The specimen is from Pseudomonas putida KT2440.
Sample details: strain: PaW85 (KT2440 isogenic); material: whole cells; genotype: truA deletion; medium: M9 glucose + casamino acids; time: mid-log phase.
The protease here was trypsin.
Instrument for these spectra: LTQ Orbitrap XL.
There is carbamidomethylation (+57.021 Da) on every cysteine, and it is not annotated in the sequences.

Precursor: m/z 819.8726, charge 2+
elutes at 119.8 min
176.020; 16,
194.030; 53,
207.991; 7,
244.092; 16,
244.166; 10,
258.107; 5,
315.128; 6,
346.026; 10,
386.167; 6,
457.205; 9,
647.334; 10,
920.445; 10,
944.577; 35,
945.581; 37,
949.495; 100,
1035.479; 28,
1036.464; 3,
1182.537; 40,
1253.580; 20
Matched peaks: 244.166 is y2 +PK, 647.334 is y6, 920.445 is y8 +SW, 1035.479 is y9 +D, 1182.537 is y10 +F, 1253.580 is y11 +A, 258.107 is b3 +AAD, 386.167 is b4 +Q, 457.205 is b5 +A, 315.128 is int ADQ
Suggested sequence: AADQAFDSWSQTSPK
Match probability: 99%
Molecular formula: C71H103N19O26; Monoisotopic mass: 1637.7322 Da; Error: -0.9 ppm; Explained intensity: 34%; Bonds covered: 7 of 14; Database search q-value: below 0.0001; Species: Pseudomonas putida; Precursor neutral mass: 1637.731 Da; Order not shown by the fragments: A1-D3, S8-W9, S10-S13, P14-K15